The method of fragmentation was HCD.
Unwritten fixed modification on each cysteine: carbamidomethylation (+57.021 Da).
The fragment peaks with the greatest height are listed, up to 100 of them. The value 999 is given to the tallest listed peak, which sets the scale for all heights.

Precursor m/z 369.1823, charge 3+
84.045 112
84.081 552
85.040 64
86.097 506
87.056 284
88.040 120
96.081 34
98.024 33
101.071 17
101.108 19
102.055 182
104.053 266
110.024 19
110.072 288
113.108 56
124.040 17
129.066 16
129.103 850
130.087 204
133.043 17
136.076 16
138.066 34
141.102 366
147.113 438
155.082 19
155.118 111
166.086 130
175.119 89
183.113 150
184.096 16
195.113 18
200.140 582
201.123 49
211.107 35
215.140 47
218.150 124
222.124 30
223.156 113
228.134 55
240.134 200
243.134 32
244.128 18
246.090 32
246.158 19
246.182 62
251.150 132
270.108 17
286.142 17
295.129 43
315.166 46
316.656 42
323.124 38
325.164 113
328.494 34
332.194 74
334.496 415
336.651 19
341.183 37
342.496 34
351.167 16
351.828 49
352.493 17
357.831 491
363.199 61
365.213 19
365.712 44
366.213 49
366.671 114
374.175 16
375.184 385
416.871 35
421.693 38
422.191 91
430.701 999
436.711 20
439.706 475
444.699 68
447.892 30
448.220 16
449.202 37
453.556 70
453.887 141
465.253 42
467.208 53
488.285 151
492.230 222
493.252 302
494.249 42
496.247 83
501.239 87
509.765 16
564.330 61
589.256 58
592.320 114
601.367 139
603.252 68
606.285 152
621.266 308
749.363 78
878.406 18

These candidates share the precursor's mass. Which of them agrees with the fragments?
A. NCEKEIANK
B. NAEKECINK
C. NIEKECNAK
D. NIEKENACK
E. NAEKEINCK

(C)

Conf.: firm
Identified fragments: imm(E-H2O) at 84.045; imm(K-NH3) at 84.081; imm(L/I) at 86.097; a1 at 87.056; imm(K) at 101.108; imm(E) at 102.055; y1-H2O at 129.103; y1-NH3 at 130.087; imm(C(cam)) at 133.043; y1 at 147.113; a2 at 200.140; y2-NH3 at 201.123; b2-NH3 at 211.107; internal-IE-CO at 215.140; y2 at 218.150; b2 at 228.134; internal-IE at 243.134; y3-NH3 at 315.166; y3 at 332.194; y6-NH3^2 at 366.671; y6^2 at 375.184; y7-H2O^2 at 430.701; y7^2 at 439.706; b7^2 at 444.699; y8^2 at 496.247; y5-H2O at 603.252; y5 at 621.266; y6 at 749.363; y7 at 878.406